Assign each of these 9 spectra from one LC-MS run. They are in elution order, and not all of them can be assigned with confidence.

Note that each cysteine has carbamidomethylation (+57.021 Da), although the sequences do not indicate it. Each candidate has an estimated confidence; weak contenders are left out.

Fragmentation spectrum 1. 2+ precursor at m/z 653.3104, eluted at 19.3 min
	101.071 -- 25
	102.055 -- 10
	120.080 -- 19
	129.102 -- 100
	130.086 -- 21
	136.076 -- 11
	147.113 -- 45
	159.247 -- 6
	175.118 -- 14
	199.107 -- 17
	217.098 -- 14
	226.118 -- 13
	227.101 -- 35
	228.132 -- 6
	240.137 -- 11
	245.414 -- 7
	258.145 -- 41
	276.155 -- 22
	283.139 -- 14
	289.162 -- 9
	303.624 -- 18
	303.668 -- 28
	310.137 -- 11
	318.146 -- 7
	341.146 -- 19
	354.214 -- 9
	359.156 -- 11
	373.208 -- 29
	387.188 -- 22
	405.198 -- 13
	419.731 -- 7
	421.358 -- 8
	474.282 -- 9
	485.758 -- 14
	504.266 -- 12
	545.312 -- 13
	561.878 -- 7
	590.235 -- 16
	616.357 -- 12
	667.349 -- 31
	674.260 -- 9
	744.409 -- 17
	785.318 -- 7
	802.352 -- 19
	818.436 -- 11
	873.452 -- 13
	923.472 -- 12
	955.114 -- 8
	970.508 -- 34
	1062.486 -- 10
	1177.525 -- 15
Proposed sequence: KDDESNLVEEK
Match confidence: 99%
From protein: Kinesin light chain 1 (KLC1, Q07866)
Assigned peaks: 102.055 -> imm. E | 129.102 -> y1-H2O | 130.086 -> y1-NH3 | 147.113 -> y1 | 226.118 -> b2-H2O | 227.101 -> b2-NH3 | 258.145 -> y2-H2O | 276.155 -> y2 | 341.146 -> b3-H2O | 359.156 -> b3 | 387.188 -> y3-H2O | 405.198 -> y3 | 504.266 -> y4 | 802.352 -> b7 | 1062.486 -> y9 | 1177.525 -> y10

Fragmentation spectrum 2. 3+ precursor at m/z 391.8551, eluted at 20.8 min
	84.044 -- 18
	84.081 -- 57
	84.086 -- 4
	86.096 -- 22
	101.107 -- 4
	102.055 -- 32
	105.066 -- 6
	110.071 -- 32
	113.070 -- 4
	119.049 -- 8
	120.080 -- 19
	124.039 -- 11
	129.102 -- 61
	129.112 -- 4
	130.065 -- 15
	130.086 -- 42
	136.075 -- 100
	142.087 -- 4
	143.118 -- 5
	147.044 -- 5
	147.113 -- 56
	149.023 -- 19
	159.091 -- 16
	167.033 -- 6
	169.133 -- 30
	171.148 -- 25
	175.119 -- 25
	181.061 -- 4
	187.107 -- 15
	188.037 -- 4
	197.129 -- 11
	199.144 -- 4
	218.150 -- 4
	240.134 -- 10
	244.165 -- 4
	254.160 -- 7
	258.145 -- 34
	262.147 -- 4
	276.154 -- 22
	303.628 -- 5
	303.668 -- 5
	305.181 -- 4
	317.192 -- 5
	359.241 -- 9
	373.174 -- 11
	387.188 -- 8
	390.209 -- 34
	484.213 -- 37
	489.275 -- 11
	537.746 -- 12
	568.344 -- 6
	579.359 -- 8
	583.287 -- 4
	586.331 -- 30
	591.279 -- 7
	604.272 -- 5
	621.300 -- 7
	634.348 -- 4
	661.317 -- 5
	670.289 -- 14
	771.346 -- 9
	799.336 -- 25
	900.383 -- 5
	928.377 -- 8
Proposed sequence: VPRDDWEEK
Match confidence: 99%
From protein: Matrin-3 (MATR3, P43243)
Assigned peaks: 84.044 -> imm. E-H2O | 84.081 -> imm. K-NH3 | 101.107 -> imm. K | 102.055 -> imm. E | 129.102 -> y1-H2O | 129.112 -> imm. R | 130.086 -> y1-NH3 | 147.113 -> y1 | 159.091 -> imm. W | 169.133 -> a2 | 197.129 -> b2 | 258.145 -> y2-H2O | 276.154 -> y2 | 387.188 -> y3-H2O | 484.213 -> PRDD internal | 537.746 -> y8(2+) | 583.287 -> b5 | 591.279 -> y4 | 799.336 -> PRDDWE internal

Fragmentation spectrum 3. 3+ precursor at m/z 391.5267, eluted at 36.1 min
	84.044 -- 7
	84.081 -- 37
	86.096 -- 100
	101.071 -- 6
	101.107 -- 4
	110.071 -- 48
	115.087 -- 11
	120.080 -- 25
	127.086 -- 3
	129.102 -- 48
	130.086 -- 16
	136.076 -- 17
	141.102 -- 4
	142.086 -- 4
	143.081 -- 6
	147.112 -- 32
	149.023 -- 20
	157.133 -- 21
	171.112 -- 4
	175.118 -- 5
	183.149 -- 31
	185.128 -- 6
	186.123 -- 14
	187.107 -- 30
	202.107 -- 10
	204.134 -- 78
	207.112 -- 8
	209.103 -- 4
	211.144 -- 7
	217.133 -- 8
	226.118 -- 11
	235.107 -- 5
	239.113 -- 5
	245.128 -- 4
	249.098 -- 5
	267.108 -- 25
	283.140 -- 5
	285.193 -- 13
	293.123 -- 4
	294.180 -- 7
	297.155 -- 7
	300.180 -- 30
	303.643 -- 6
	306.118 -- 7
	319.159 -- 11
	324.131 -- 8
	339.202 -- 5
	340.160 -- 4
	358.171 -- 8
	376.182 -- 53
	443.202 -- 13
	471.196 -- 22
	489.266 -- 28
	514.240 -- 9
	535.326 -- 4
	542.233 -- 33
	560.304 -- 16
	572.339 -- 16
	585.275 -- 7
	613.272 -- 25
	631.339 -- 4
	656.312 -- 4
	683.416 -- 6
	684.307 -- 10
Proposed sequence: HEGFAAALGDGK
Match confidence: 99%
From protein: Large ribosomal subunit protein bL20m (MRPL20, Q9BYC9)
Assigned peaks: 84.044 -> imm. E-H2O | 84.081 -> imm. K-NH3 | 86.096 -> imm. L/I | 101.107 -> imm. K | 110.071 -> imm. H | 115.087 -> AA-CO internal | 120.080 -> imm. F | 129.102 -> y1-H2O | 130.086 -> y1-NH3 | 143.081 -> AA internal | 147.112 -> y1 | 157.133 -> AL-CO internal | 171.112 -> LG internal | 185.128 -> AL internal | 186.123 -> y2-H2O | 187.107 -> y2-NH3 | 204.134 -> y2 | 239.113 -> a2 | 249.098 -> b2-H2O | 267.108 -> b2 | 306.118 -> b3-H2O | 319.159 -> y3 | 324.131 -> b3 | 358.171 -> y4-H2O | 376.182 -> y4 | 443.202 -> a4 | 471.196 -> b4 | 489.266 -> y5 | 514.240 -> a5 | 542.233 -> b5 | 560.304 -> y6 | 585.275 -> a6 | 613.272 -> b6 | 631.339 -> y7 | 656.312 -> a7 | 684.307 -> b7

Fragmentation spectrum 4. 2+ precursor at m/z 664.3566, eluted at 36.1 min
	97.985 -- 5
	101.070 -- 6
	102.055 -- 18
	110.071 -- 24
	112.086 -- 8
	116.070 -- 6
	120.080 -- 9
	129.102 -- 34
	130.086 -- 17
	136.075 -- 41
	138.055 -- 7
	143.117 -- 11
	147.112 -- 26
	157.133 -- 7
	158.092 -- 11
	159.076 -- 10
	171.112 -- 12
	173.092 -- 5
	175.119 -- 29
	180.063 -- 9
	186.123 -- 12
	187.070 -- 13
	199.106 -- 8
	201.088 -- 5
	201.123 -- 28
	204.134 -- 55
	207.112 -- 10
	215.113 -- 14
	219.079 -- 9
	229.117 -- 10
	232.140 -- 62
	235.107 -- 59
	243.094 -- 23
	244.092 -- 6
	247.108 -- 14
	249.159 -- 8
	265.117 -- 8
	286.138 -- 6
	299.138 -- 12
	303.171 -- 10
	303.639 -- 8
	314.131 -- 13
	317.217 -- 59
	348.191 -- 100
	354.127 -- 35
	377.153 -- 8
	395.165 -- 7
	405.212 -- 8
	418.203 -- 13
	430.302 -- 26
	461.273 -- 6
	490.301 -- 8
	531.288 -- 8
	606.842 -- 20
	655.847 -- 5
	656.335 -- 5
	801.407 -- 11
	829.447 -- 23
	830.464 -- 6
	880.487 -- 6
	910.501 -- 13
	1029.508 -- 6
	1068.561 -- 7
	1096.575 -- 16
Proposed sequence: DLNRGQIIGEGR
Match confidence: 99%
From protein: Small ribosomal subunit protein uS5m (MRPS5, P82675)
Assigned peaks: 101.070 -> imm. Q | 102.055 -> imm. E | 112.086 -> imm. R-NH3 | 158.092 -> y1-NH3 | 175.119 -> y1 | 201.123 -> a2 | 215.113 -> y2-NH3 | 229.117 -> b2 | 232.140 -> y2 | 244.092 -> GEG internal | 418.203 -> y4 | 531.288 -> y5 | 606.842 -> y11(2+) | 655.847 -> precursor-NH3(2+) | 829.447 -> y8 | 910.501 -> b8 | 1096.575 -> b10

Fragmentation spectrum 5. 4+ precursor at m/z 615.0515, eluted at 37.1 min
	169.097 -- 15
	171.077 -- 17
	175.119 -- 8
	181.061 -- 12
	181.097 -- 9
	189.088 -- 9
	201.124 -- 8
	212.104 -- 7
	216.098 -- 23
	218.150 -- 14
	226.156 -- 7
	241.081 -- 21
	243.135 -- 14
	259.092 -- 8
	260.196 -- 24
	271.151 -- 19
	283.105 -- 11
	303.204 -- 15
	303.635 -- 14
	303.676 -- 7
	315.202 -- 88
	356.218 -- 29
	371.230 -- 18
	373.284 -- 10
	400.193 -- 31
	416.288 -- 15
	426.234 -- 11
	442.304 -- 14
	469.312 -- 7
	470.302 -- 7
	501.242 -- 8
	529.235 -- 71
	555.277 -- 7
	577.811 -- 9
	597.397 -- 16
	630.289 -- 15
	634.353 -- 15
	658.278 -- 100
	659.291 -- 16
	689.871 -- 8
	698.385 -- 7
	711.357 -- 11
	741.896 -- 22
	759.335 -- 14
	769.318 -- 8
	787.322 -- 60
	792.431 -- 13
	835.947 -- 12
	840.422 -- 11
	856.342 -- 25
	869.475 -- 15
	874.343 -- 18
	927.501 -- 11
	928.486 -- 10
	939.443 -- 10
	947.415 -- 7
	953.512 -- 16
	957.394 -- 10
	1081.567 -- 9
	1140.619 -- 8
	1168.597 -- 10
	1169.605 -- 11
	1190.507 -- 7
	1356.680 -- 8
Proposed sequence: RNEEEESTSQIERPLSQEPAK
Match confidence: 99%
From protein: RNA-binding protein 34 (RBM34, P42696)
Assigned peaks: 169.097 -> PA internal | 171.077 -> ST-H2O internal | 189.088 -> ST internal | 201.124 -> y2-NH3 | 216.098 -> SQ internal | 218.150 -> y2 | 241.081 -> EE-H2O internal | 243.135 -> IE internal | 259.092 -> EE internal | 271.151 -> b2 | 315.202 -> y3 | 400.193 -> b3 | 426.234 -> y4-H2O | 501.242 -> a4 | 529.235 -> b4 | 555.277 -> y5-NH3 | 577.811 -> y10(2+) | 634.353 -> y11(2+) | 658.278 -> b5 | 689.871 -> y12-NH3(2+) | 698.385 -> y12(2+) | 741.896 -> y13(2+) | 769.318 -> b6-H2O | 787.322 -> b6 | 792.431 -> y14(2+) | 835.947 -> y15(2+) | 856.342 -> b7-H2O | 869.475 -> y8 | 874.343 -> b7 | 957.394 -> b8-H2O | 1190.507 -> b10

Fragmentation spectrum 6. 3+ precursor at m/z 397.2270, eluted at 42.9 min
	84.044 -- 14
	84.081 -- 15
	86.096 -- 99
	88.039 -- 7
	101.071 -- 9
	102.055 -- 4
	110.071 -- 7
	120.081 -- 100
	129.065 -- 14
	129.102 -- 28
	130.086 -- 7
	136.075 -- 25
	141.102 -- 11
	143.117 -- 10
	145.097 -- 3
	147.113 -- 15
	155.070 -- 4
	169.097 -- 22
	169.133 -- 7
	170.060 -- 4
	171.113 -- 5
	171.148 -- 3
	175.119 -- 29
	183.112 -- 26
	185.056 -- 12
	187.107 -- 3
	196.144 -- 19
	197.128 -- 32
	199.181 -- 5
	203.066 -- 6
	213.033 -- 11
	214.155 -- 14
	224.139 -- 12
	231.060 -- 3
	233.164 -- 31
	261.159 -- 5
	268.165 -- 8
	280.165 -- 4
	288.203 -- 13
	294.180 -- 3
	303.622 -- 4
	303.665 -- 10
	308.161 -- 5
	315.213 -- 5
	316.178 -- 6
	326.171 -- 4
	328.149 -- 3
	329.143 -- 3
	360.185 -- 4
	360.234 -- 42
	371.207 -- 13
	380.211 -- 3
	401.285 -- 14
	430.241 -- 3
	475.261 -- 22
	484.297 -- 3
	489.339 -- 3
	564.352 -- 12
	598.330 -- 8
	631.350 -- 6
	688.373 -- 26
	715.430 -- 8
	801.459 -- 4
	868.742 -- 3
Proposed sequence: FVIDVGVERR
Match confidence: 75%
Assigned peaks: 84.044 -> imm. E-H2O | 86.096 -> imm. L/I | 88.039 -> imm. D | 102.055 -> imm. E | 120.081 -> imm. F | 175.119 -> y1 | 280.165 -> y4(2+) | 360.234 -> b3 | 475.261 -> b4 | 631.350 -> b6 | 715.430 -> y6

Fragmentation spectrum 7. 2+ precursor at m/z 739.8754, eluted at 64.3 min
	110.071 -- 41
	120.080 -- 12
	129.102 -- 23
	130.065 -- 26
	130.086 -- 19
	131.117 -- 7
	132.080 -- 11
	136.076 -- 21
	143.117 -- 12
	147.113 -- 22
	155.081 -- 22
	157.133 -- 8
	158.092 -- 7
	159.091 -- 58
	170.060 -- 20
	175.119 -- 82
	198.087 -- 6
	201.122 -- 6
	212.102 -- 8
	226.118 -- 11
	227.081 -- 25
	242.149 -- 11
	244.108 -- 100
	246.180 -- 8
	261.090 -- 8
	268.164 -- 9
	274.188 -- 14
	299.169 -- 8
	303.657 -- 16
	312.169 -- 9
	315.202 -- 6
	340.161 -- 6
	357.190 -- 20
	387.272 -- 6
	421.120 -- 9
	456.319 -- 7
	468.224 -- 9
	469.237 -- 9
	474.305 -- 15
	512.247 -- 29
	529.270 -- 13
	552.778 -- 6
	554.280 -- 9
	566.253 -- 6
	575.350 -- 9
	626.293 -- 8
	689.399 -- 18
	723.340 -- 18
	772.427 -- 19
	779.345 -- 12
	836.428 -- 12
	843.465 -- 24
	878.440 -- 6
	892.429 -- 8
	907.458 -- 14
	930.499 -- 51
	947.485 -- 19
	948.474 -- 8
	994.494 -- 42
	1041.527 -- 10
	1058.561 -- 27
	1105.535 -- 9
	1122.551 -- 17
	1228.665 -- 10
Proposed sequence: WGIQSAM(ox)NTSIVR
Match confidence: 99%
From protein: DnaJ homolog subfamily C member 11 (DNAJC11, Q9NVH1)
Assigned peaks: 158.092 -> y1-NH3 | 159.091 -> imm. W | 175.119 -> y1 | 201.122 -> SI internal | 242.149 -> IQ internal | 244.108 -> b2 | 274.188 -> y2 | 299.169 -> GIQ internal | 357.190 -> b3 | 387.272 -> y3 | 468.224 -> b4-NH3 | 474.305 -> y4 | 552.778 -> y10-H2O(2+) | 554.280 -> b5-H2O | 575.350 -> y5 | 626.293 -> b6-NH3 | 689.399 -> y6 | 772.427 -> y7-CH4SO | 836.428 -> y7 | 843.465 -> y8-CH4SO | 907.458 -> y8 | 930.499 -> y9-CH4SO | 994.494 -> y9 | 1058.561 -> y10-CH4SO | 1105.535 -> y10-NH3 | 1122.551 -> y10 | 1228.665 -> y12-CH4SO

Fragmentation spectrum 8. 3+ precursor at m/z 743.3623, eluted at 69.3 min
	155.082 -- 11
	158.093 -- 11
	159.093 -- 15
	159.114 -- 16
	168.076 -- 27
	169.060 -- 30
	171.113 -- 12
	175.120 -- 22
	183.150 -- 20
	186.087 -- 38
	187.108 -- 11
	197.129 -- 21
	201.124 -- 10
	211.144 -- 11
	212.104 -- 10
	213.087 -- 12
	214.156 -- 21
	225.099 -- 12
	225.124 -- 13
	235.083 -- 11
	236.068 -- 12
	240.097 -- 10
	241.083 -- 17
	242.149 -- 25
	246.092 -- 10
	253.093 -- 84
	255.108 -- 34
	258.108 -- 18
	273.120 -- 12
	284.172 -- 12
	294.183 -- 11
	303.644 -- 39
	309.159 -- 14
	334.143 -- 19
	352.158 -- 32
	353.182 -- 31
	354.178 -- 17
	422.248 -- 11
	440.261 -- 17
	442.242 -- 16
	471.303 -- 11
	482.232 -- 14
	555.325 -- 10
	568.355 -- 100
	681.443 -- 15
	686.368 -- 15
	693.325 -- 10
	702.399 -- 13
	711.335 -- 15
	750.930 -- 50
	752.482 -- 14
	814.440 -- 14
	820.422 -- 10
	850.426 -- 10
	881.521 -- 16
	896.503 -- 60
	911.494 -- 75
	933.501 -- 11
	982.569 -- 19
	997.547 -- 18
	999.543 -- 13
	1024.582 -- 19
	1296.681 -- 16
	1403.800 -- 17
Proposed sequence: GQSVNMTDVNGQTPLMLSAHK
Match confidence: 90%
From protein: Palmitoyltransferase ZDHHC13 (ZDHHC13, Q8IUH4)
Assigned peaks: 158.093 -> a2 | 168.076 -> b2-H2O | 169.060 -> b2-NH3 | 186.087 -> b2 | 255.108 -> b3-H2O | 273.120 -> b3 | 284.172 -> y2 | 354.178 -> b4-H2O | 442.242 -> y4 | 555.325 -> y5 | 686.368 -> y6 | 896.503 -> y8 | 997.547 -> y9 | 1296.681 -> y12
Probably mixed in: QLQEETPPGGPLTEALPPARK (3+), giving 242.149 -> b2 | 471.303 -> y4 | 568.355 -> y5 | 681.443 -> y6 | 752.482 -> y7 | 881.521 -> y8 | 982.569 -> y9 | 1403.800 -> y14

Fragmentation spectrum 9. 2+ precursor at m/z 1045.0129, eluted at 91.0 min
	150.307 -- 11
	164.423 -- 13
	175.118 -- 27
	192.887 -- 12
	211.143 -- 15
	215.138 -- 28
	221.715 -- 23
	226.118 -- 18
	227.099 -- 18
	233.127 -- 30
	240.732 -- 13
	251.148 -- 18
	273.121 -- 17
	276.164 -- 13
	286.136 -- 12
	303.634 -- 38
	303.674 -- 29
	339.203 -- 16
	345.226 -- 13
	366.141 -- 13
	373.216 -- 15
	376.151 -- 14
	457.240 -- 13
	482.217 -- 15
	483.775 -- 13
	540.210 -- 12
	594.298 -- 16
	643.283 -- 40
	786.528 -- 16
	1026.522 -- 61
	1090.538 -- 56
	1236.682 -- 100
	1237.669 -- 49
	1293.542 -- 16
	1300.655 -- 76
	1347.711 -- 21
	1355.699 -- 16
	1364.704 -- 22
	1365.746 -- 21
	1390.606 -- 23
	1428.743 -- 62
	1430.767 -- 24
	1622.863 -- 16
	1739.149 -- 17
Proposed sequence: GSQMGTVQPIPCLLSM(ox)PTR
Match confidence: 90%
From protein: Constitutive coactivator of PPAR-gamma-like protein 1 (FAM120A, Q9NZB2)
Assigned peaks: 175.118 -> y1 | 273.121 -> b3 | 276.164 -> y2 | 339.203 -> QPI internal | 373.216 -> y3 | 643.283 -> b7-H2O | 1090.538 -> y9 | 1236.682 -> y11-CH4SO | 1300.655 -> y11 | 1428.743 -> y12

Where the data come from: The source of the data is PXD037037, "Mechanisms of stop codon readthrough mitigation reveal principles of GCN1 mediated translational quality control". Organisms in this study: Caenorhabditis elegans and Homo sapiens. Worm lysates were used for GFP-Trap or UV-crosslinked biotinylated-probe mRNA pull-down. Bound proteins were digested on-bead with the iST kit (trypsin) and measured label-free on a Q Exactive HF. Digestion of the proteins employed trypsin. Fragmentation: HCD; instrument: Q Exactive HF.